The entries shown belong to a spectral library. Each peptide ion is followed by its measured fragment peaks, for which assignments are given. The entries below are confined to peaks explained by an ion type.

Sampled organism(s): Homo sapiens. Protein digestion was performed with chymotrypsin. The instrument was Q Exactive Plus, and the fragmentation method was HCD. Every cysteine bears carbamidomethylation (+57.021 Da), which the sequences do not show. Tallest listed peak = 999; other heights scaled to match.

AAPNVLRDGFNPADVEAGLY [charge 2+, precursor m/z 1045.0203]
115.085 (69) <a2>, 136.075 (107) <immonium Y>, 182.081 (251) <y1>, 242.149 (233) <internal-AGL>, 258.108 (156) <internal-EAG>, 284.123 (609) <internal-PAD>
295.165 (219) <y2>, 300.155 (78) <internal-VEA>, 311.170 (244) <internal-PNV>, 357.176 (79) <internal-VEAG>, 371.192 (156) <internal-EAGL>, 383.192 (191) <internal-PADV>
398.166 (125) <internal-NPAD>, 423.222 (98) <y4>, 453.245 (128) <b5>, 512.234 (287) <internal-PADVE>, 583.272 (187) <internal-PADVEA>, 711.344 (104) <b14-NH3++>
719.856 (346) <b14++>, 722.430 (147) <b7>, 769.390 (139) <b15++>, 769.891 (148) <b15++ 13C>, 825.401 (83) <b16-NH3++>, 833.911 (125) <b16++>
834.410 (140) <b16++ 13C>, 837.455 (111) <b8>, 869.435 (70) <b17++>, 869.939 (94) <b17++ 13C>, 897.941 (125) <b18++>, 934.452 (153) <y9>
1041.546 (274) <b10>, 1127.596 (98) <a11>, 1155.589 (999) <b11>, 1323.677 (180) <b13>, 1438.706 (425) <b14>, 1537.775 (189) <b15>
1666.819 (156) <b16>
Certainty: high, 99%

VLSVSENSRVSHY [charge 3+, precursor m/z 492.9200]
102.055 (93) <immonium E>, 110.071 (475) <immonium H>, 136.075 (297) <immonium Y>, 159.113 (646) <internal-SV-CO>, 169.097 (39) <internal-SV-H2O>, 173.128 (80) <internal-LS-CO>
182.081 (143) <y1>, 185.165 (999) <a2>, 187.107 (206) <internal-SV>, 201.123 (71) <internal-LS>, 213.159 (272) <b2>, 217.082 (46) <internal-SE>
225.098 (43) <internal-SH>, 282.181 (57) <b3-H2O>, 300.190 (46) <b3>, 319.139 (136) <y2>, 406.173 (40) <y3>, 496.233 (35) <y8++>
539.748 (386) <y9++>, 589.283 (140) <y10++>, 623.788 (80) <y11-H2O++>, 632.798 (546) <y11++>, 689.343 (118) <y12++>, 748.364 (58) <y6>
862.417 (119) <y7>, 991.448 (57) <y8>, 1078.486 (419) <y9>
Certainty: high, 99%

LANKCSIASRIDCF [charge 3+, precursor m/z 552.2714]
120.081 (983) <immonium F>, 133.043 (158) <immonium C(cam)>, 157.133 (337) <a2>, 166.086 (440) <y1>, 185.128 (277) <b2>, 326.115 (118) <y2>
587.295 (85) <b5>, 646.332 (121) <a6>, 656.314 (130) <b6-H2O>, 665.350 (170) <b12++>, 674.327 (330) <b6>, 735.844 (90) <y12++>
771.366 (119) <y13++>, 787.415 (83) <b7>, 797.358 (402) <y6>, 868.395 (999) <y7>, 981.487 (80) <y8>, 1068.506 (104) <y9>
1228.541 (138) <y10>
Certainty: high, 99%

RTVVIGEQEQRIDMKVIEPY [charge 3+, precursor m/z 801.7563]
104.053 (31) <immonium M>, 136.075 (49) <immonium Y>, 182.081 (163) <y1>, 279.133 (999) <y2>, 390.166 (52) <y3-H2O>, 408.177 (21) <y3>
456.296 (20) <b4>, 648.852 (29) <b11++>, 705.395 (25) <b12++>, 754.392 (28) <b13-NH3++>, 755.438 (29) <b7>, 762.908 (196) <b13++>
795.755 (23) <parent-H2O+++>, 796.084 (63) <parent-NH3+++>, 828.426 (146) <b14++>, 892.478 (121) <b15++>, 933.011 (55) <b16-H2O++>, 933.499 (75) <b16-NH3++>
942.009 (145) <b16++>, 990.030 (21) <b17-NH3++>, 998.551 (233) <b17++>, 1054.556 (40) <b18-NH3++>, 1063.074 (745) <b18++>
Certainty: fairly high, 90%

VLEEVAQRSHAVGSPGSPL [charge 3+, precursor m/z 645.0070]
110.071 (59) <immonium H>, 155.081 (26) <internal-PG>, 185.092 (23) <internal-SP>, 185.164 (103) <a2>, 213.159 (62) <b2>, 224.102 (33) <internal-GSP-H2O>
228.134 (15) <internal-AVG>, 229.154 (999) <y2>, 242.113 (59) <internal-GSP>, 298.174 (19) <y3-H2O>, 316.185 (29) <y3>, 342.203 (22) <b3>
470.259 (15) <y5>, 471.243 (38) <b4>, 566.298 (23) <b10-H2O++>, 570.311 (17) <b5>, 575.303 (96) <b10++>, 610.822 (159) <b11++>
660.358 (112) <b12++>, 688.867 (74) <b13++>, 723.376 (137) <b14-H2O++>, 732.381 (135) <b14++>, 809.418 (80) <b16++>, 843.929 (159) <b17-H2O++>
852.935 (91) <b17++>, 925.507 (23) <b8>, 1012.539 (23) <b9>, 1149.590 (28) <b10>, 1220.640 (40) <b11>
Certainty: high, 99%